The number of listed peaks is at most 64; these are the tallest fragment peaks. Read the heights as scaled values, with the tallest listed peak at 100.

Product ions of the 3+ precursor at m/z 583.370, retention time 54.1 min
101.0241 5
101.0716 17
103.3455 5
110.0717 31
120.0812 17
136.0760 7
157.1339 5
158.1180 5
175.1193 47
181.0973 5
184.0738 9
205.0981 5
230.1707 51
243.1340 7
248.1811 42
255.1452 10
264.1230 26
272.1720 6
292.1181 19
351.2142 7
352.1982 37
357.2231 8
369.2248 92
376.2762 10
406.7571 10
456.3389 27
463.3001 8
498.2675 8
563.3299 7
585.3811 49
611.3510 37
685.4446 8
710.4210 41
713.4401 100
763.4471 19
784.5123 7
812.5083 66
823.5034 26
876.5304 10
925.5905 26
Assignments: 175.12 y1 +R, 272.17 y2 +P, 369.22 y3 +P, 498.27 y4 +E, 611.35 y5 +L, 710.42 y6 +V, 823.50 y7 +L, 456.34 b2 +(+229.16)-LL, 585.38 b3 +E, 713.44 b4 +Q, 812.51 b5 +V, 925.59 b6 +L, 255.15 y2-NH3, 351.21 y3-H2O, 352.20 y3-NH3, 685.44 a4, 784.51 a5, 243.13 int LE, 101.07 imm Q, 230.17 cleaved tag
Suggested sequence: (+229.16)-LLEQVLLVLEPPR [99%]
Elemental formula: C79[13C]4H143N18[15N]O21; Calculated mass: 1747.0810 Da; Cleavages seen: 11 of 12; Neutral mass: 1747.088 Da

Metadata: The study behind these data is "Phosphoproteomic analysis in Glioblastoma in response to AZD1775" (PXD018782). Sample organism: Homo sapiens. Peptides were produced with trypsin as the protease. Peptide fragmentation: HCD.